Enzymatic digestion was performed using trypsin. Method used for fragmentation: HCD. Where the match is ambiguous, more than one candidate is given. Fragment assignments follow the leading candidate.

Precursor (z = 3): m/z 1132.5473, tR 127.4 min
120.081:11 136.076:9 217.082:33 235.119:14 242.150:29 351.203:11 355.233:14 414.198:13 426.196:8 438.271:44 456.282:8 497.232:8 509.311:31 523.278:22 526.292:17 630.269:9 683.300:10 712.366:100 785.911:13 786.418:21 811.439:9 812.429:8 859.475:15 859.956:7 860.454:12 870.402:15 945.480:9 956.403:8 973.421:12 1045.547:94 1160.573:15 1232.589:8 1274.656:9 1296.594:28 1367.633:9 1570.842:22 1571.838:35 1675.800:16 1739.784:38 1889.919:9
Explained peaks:
| m/z | ion |
|---|---|
| 712.366 | y6 |
| 1045.547 | y9 |
| 217.082 | b2 |
| 523.278 | y9++ |
| 786.418 | y14++ 13C |
| 1160.573 | y10 |
| 235.119 | PH internal |
| 785.911 | y14++ |
| 973.421 | b11 |
| 120.081 | F immonium |
| 351.203 | y3 |
| 683.300 | b8-H2O |
| 811.439 | y7 |
| 630.269 | b7 |
| 136.076 | Y immonium |
| 426.196 | b5-H2O |
| 497.232 | b6-H2O |
| 956.403 | b11-NH3 |
Match: TDLGGADASNAYAAEVGNFPSLIDPHVPTYGFK with an M+1 precursor (45%) / TDLGGADASNAYAAEVGN[Deamidated]FPSLIDPHVPTYGFK (40%) / something unlisted (15%)
Precursor neutral mass: 3394.620 Da (M+1 peak)